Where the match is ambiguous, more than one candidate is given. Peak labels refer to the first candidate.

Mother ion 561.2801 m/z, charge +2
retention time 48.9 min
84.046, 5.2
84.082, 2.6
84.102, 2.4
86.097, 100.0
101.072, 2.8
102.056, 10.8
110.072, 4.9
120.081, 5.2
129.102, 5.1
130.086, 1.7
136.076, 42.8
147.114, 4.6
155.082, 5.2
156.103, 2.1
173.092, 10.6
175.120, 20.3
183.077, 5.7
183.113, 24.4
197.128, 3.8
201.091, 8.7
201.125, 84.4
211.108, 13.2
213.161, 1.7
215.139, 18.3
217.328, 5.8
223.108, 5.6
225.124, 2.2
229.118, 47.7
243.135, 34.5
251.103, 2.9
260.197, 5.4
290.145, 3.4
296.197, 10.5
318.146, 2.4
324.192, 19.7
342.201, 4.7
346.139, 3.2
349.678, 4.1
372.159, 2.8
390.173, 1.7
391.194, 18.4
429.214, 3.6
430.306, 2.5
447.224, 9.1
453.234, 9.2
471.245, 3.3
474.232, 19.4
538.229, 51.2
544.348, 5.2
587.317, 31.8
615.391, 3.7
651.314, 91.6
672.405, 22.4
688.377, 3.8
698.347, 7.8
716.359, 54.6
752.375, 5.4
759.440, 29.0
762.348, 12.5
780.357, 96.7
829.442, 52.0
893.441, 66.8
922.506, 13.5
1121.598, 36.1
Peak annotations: y1 = 175.120; y2 = 290.145; y3 = 391.194; y4 = 538.229; y5 = 651.314; y6 = 780.357; y7 = 893.441; y7^2 = 447.224; b2 = 229.118; b3 = 342.201; b4 = 471.245; y4-64 = 474.232; y5-64 = 587.317; y6-64 = 716.359; y6-18 = 762.348; y7-64 = 829.442; b2-18 = 211.108; b3-18 = 324.192; b4-18 = 453.234; a1 = 102.056; a2 = 201.125; VI internal = 213.161; IE-28 internal = 215.139; IE-18 internal = 225.124; IE internal = 243.135; EIM(ox)-18 internal = 372.159; EIM(ox) internal = 390.173; Imm-E-18 = 84.046; Imm-L/I = 86.097
Match: EVIEIM(ox)TDR
Posterior probability: 0.99
Modified residues: oxidation on M6 | Molecular formula: C46H80N12O18S | Precursor error: +2.0 ppm | Explained intensity: 74% | Bonds covered: 7 of 8 | Order taken from the database: E1-V2
Likely co-fragmented peptide: EAYSGANGILK, 2+, precursor 561.79. Ions: y1 = 147.114; y2 = 260.197; y4 = 430.306; y5 = 544.348; y7 = 672.405; y8 = 759.440; y9 = 922.506

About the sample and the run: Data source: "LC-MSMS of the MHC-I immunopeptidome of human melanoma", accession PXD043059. This one is from Homo sapiens. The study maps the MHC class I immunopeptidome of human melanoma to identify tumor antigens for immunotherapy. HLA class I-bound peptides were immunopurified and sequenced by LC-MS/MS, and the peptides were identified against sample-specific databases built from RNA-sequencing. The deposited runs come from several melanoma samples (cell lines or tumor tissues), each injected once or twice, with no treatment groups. Experimental condition: extract: MHC class I immunoprecipitated peptides. Enzyme field: none; sample not digested. The mass spectrometer used for acquisition was orbitrap.